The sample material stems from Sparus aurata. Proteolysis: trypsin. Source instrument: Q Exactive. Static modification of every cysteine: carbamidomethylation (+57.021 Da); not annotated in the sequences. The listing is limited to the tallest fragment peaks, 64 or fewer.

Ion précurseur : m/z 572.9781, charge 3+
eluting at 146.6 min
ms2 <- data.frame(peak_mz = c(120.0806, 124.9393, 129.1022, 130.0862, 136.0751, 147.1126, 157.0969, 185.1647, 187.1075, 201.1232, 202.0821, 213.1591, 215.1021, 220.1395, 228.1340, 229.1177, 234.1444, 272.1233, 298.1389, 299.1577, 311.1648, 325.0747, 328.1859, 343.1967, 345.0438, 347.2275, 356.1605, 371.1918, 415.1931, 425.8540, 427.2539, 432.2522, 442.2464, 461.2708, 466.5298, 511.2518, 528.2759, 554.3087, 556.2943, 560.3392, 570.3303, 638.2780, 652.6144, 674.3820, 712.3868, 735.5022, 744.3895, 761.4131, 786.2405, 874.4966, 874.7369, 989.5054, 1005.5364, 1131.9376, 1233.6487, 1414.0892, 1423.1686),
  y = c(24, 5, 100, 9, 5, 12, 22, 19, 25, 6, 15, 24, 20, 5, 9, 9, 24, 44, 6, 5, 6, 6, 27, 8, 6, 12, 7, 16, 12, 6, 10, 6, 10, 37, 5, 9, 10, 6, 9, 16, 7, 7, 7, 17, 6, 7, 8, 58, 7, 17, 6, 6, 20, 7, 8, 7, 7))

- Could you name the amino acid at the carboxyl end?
  Residue: lysine (K).

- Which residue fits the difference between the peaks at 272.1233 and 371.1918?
  Gap of 99.0685 observed, consistent with residue mass 99.0684 for valine (V).

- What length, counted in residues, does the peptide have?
  16 residues.

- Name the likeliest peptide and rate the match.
  * GVDVIVEMLSNVNLSK, 0.99

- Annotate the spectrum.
  129.1022 a2, 130.0862 y1-NH3, 147.1126 y1, 157.0969 b2, 185.1647 internal VI-CO, 187.1075 internal VD-CO, 201.1232 internal LS, 202.0821 internal SN, 213.1591 internal VI, 215.1021 internal VD, 228.1340 internal NL, 229.1177 internal VE, 234.1444 y2, 272.1233 b3, 328.1859 internal DVI, 343.1967 a4, 347.2275 y3, 371.1918 b4, 415.1931 internal SNVN, 427.2539 internal VDVI, 461.2708 y4, 560.3392 y5, 674.3820 y6, 712.3868 b7, 744.3895 y7-NH3, 761.4131 y7, 874.4966 y8, 1005.5364 y9, 1233.6487 y11

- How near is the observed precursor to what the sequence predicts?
  The theoretical value, m/z 572.9782, yields a relative error of -0.2 ppm.